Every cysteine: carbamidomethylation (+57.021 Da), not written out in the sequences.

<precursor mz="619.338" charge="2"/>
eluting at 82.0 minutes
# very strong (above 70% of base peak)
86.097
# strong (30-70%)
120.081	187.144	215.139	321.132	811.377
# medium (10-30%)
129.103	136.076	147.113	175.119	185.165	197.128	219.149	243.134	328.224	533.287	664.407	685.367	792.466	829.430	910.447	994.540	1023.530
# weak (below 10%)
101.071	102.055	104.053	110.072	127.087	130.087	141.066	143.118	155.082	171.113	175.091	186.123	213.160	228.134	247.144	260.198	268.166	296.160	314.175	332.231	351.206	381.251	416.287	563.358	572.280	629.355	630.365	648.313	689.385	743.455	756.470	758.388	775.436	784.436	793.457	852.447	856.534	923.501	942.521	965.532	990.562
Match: TLLVYDMNLR, probability 95%
Explained intensity: 49%
From protein: THO complex subunit 7 (THOC7, Q6I9Y2)
Taxon: Homo sapiens
Measured neutral mass: 1236.661 Da
Order not fixed by the main ion series: T1-L2, M7-L9
Peak assignments: 175.119: y1; 533.287: y4; 648.313: y5; 811.377: y6; 910.447: y7; 1023.530: y8; 215.139: b2; 328.224: b3; 197.128: b2-H2O; 187.144: a2; 185.165: internal LV-CO; 213.160: internal LV; 228.134: internal NL; 86.097: imm L/I; 104.053: imm M; 136.076: imm Y

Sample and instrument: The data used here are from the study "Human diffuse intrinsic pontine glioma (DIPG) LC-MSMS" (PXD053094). organism=Homo sapiens. Conditions of this sample: material: anti-Flag immunoprecipitate from whole-cell lysate; extract: Flag affinity pull-down, SDS-PAGE gel bands. Digest: trypsin. Precursors were fragmented using HCD; instrument: Q Exactive HF.